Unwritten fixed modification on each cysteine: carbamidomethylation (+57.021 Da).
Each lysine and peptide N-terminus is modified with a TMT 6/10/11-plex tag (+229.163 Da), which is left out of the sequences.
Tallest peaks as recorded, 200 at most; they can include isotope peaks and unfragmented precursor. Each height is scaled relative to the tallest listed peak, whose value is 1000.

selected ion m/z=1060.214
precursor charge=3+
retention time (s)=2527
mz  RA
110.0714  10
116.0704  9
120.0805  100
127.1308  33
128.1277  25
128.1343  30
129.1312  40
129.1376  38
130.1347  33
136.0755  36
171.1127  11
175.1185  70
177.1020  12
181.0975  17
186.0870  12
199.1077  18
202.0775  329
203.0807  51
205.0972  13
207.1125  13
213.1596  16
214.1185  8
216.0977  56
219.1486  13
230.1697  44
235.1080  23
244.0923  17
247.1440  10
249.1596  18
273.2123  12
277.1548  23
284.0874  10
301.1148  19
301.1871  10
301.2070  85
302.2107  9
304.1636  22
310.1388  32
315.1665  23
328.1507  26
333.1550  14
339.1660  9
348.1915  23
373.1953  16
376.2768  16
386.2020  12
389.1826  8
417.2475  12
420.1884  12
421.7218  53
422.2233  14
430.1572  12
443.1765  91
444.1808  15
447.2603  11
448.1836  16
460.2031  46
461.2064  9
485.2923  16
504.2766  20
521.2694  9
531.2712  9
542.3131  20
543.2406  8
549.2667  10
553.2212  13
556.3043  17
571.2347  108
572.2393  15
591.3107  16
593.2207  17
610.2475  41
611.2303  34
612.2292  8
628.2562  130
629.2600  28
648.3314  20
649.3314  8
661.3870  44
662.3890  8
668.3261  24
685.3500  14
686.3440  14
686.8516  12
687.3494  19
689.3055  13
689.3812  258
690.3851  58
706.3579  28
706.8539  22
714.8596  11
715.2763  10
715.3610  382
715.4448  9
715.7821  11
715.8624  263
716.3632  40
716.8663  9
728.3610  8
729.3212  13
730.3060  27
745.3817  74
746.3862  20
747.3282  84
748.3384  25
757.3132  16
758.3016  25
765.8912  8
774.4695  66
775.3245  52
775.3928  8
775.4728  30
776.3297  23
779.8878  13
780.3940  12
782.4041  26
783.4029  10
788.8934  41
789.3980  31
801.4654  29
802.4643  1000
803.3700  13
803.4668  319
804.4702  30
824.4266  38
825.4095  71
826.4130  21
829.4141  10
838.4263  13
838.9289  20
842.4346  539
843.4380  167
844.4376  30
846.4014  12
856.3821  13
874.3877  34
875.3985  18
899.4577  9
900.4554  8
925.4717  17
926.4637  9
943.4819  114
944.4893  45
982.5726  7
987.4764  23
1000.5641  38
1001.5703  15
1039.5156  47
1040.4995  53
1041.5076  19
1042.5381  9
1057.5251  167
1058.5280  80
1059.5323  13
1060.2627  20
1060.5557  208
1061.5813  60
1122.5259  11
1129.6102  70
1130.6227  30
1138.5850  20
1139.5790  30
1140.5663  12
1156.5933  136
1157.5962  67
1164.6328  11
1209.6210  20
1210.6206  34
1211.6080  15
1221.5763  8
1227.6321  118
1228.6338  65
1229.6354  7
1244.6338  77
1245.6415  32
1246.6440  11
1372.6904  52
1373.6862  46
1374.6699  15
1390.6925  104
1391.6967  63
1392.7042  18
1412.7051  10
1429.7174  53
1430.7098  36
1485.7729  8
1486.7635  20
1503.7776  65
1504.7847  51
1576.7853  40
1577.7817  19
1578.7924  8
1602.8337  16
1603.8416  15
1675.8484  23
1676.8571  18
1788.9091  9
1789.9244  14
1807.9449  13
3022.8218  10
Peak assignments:
175.1185 → y1
304.1636 → y2
417.2475 → y3
504.2766 → y4
591.3107 → y5
648.3314 → y6
745.3817 → y7
373.1953 → y7 2+
842.4346 → y8
421.7218 → y8 2+
943.4819 → y9
1057.5251 → y10
1156.5933 → y11
1227.6321 → y12
1390.6925 → y13
1503.7776 → y14
1602.8337 → y15
1140.5663 → y21 2+
301.2070 → b1
485.2923 → b3
542.3131 → b4
689.3812 → b5
802.4643 → b6
1000.5641 → b8
1129.6102 → b9
1244.6338 → b10
1372.6904 → b11
1429.7174 → b12
1576.7853 → b13
1675.8484 → b14
728.3610 → y7-NH3
824.4266 → y8-H2O
825.4095 → y8-NH3
925.4717 → y9-H2O
926.4637 → y9-NH3
1039.5156 → y10-H2O
1040.4995 → y10-NH3
1138.5850 → y11-H2O
1209.6210 → y12-H2O
1485.7729 → y14-H2O
1486.7635 → y14-NH3
1789.9244 → y17-NH3
273.2123 → a1
661.3870 → a5
774.4695 → a6
171.1127 → internal AV
177.1020 → internal GF-CO
181.0975 → internal PT-H2O
186.0870 → internal QG
199.1077 → internal PT
205.0972 → internal GF
207.1125 → internal YA-CO
213.1596 → internal VL
214.1185 → internal VN
216.0977 → internal NT
219.1486 → internal FV-CO
235.1080 → internal YA
244.0923 → internal DQ
247.1440 → internal FV
249.1596 → internal LY-CO
277.1548 → internal LY
301.1148 → internal DQG
310.1388 → internal PTE-H2O
315.1665 → internal VNT
328.1507 → internal PTE
333.1550 → internal QGF
339.1660 → internal PPGS
348.1915 → internal LYA
386.2020 → internal AVNT
389.1826 → internal PSGF
430.1572 → internal EDQG
443.1765 → internal PTED
447.2603 → internal VLYA
448.1836 → internal DQGF
571.2347 → internal PTEDQ
628.2562 → internal PTEDQG
120.0805 → imm. F
136.0755 → imm. Y
230.1697 → intact tag
127.1308 → reporter ion
128.1277 → reporter ion
128.1343 → reporter ion
129.1312 → reporter ion
129.1376 → reporter ion
130.1347 → reporter ion
302.2107 → b1 iso1
422.2233 → y8 2+ iso1
444.1808 → internal PTED iso1
572.2393 → internal PTEDQ iso1
629.2600 → internal PTEDQG iso1
649.3314 → y6 iso1
662.3890 → a5 iso1
690.3851 → b5 iso1
746.3862 → y7 iso1
775.4728 → a6 iso1
803.4668 → b6 iso1
804.4702 → b6 iso2
826.4130 → y8-NH3 iso1
843.4380 → y8 iso1
844.4376 → y8 iso2
944.4893 → y9 iso1
1001.5703 → b8 iso1
1041.5076 → y10-NH3 iso1
1058.5280 → y10 iso1
1059.5323 → y10 iso2
1130.6227 → b9 iso1
1157.5962 → y11 iso1
1228.6338 → y12 iso1
1229.6354 → y12 iso2
1245.6415 → b10 iso1
1246.6440 → b10 iso2
1373.6862 → b11 iso1
1391.6967 → y13 iso1
1392.7042 → y13 iso2
1430.7098 → b12 iso1
1504.7847 → y14 iso1
1577.7817 → b13 iso1
1578.7924 → b13 iso2
1603.8416 → y15 iso1
1676.8571 → b14 iso1
Possible peptides:
  APSGFIPTEDQGFVLYAVNTPPGSSLER, high
Calculated mass: 3177.6185 Da | Explained intensity: 71% | Bond coverage: 26 of 27 | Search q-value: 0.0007 | Precursor neutral mass: 3177.620 Da

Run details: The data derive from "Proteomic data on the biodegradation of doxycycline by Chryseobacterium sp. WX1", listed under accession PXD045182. The sample analysed here came from Chryseobacterium sp. P567. Conditions of this sample: strain: WX1; material: cells; time: 24 h; medium: doxycycline degradation medium. The protein sample was treated with trypsin for digestion. Recorded with HCD fragmentation (instrument: Orbitrap Exploris 480).